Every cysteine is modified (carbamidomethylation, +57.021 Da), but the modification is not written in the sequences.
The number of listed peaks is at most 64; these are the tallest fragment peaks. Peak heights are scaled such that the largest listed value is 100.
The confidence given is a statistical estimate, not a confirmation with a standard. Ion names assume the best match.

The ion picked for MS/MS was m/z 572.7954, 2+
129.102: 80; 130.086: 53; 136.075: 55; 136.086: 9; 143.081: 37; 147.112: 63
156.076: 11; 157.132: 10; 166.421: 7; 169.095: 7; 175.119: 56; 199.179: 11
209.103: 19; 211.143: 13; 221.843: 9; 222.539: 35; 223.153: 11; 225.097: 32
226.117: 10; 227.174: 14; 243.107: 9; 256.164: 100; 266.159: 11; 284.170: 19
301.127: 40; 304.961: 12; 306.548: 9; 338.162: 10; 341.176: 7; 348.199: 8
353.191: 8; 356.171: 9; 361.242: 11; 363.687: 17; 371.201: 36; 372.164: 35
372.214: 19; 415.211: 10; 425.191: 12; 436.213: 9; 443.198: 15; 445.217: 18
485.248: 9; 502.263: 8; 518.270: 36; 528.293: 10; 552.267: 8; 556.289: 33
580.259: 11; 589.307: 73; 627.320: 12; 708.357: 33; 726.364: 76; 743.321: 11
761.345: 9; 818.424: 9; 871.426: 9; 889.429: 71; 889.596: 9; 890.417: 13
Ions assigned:
m/z 129.102: y1-H2O+
m/z 130.086: y1-NH3+
m/z 136.075: Y immonium
m/z 143.081: b2+
m/z 147.112: y1+
m/z 209.103: internal-HA
m/z 225.097: internal-SH
m/z 256.164: b3+
m/z 266.159: y2-H2O+
m/z 284.170: y2+
m/z 301.127: internal-YH
m/z 353.191: y3-H2O+
m/z 356.171: internal-HAF
m/z 363.687: y6++
m/z 371.201: y3+
m/z 372.164: internal-YHA
m/z 436.213: y7-H2O++
m/z 443.198: internal-HAFS
m/z 445.217: y7++
m/z 485.248: internal-AIYH
m/z 518.270: y4+
m/z 528.293: a5+
m/z 556.289: b5+
m/z 589.307: y5+
m/z 627.320: b6+
m/z 708.357: y6-H2O+
m/z 726.364: y6+
m/z 889.429: y7+
Assignment: AAIYHAFSHK [0.99]
Modifications: none
Molecular formula: C54H77N15O13
Precursor error: -5.5 ppm
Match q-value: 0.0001
From protein: Ribonuclease P protein subunit p29 (Pop4, Q9CR08)
Location: 3-12
Taxon: Mus musculus
Observed mass: 1143.576 Da
Order not fixed by the main ion series: none

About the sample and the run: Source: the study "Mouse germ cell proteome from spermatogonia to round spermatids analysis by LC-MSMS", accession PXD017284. Taxon: Mus musculus. The sample: material: male germ cells; fraction: fraction 5. The digestion used trypsin. MS2 spectra: HCD, acquired on Q Exactive HF.